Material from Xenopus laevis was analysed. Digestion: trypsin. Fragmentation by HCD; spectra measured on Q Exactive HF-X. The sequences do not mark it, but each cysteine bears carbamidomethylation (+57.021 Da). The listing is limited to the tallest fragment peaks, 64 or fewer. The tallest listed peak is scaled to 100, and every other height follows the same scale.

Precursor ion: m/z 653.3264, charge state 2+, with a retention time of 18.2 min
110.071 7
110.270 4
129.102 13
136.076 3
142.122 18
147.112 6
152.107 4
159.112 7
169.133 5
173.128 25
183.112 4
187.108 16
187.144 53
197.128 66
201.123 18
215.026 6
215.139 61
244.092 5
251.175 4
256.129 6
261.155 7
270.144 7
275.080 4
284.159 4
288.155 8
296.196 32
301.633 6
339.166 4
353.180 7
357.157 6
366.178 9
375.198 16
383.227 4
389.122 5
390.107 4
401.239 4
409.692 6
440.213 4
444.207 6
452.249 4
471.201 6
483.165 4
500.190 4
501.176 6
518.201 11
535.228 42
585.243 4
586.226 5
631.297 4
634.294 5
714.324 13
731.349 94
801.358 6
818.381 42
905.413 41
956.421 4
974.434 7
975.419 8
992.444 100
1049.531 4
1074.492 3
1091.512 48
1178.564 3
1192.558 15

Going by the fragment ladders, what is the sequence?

Precursor m/z = 653.3264, charge = 2+, neutral mass = 1304.638 Da.

Starting from water plus a proton (19.018), the y series reads from the C-terminus:
y1 147.112: +128.094 = K
y2 261.155: +114.043 = N
y3 375.198: +114.043 = N
y4 535.228: +160.030 = C(+57.02)
y5 634.294: +99.066 = V
y6 731.349: +97.055 = P
y7 818.381: +87.032 = S
y8 905.413: +87.032 = S
y9 992.444: +87.031 = S
y10 1091.512: +99.068 = V
y11 1192.558: +101.046 = T
Interval from the last y ion to the full peptide (MH+): 113.09 = L/I

b series from the N-terminal end, starting value H+ (1.007):
b2 215.139: +214.132 = tentatively L/I + T, order unknown
b4 401.239: +186.100 = tentatively S + V, order unknown

It matches ITVSSSPVCNNK, which is 1304.639 Da by calculation. The ladders do not distinguish L from I.

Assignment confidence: 99%
Fragment ions: y1-H2O at 129.102, y1 at 147.112, int(VS-CO) at 159.112, int(TV-CO) at 173.128, int(TV-H2O) at 183.112, int(VS) at 187.108, a2 at 187.144, b2-H2O at 197.128, int(TV) at 201.123, b2 at 215.139, y2 at 261.155, int(TVS-H2O) at 270.144, int(CN) at 275.080, int(SPV) at 284.159, int(TVS) at 288.155, b3-H2O at 296.196, int(PVC) at 357.157, y6 2+ at 366.178, y3 at 375.198, b4-H2O at 383.227, int(CNN) at 389.122, b4 at 401.239, y7 2+ at 409.692, y8-H2O 2+ at 444.207, int(PVCN) at 471.201, y4-NH3 at 518.201, y4 at 535.228, int(PVCNN) at 585.243, y5 at 634.294, y6-NH3 at 714.324, y6 at 731.349, y7-NH3 at 801.358, y7 at 818.381, y8 at 905.413, y9-H2O at 974.434, y9-NH3 at 975.419, y9 at 992.444, y10-NH3 at 1074.492, y10 at 1091.512, y11 at 1192.558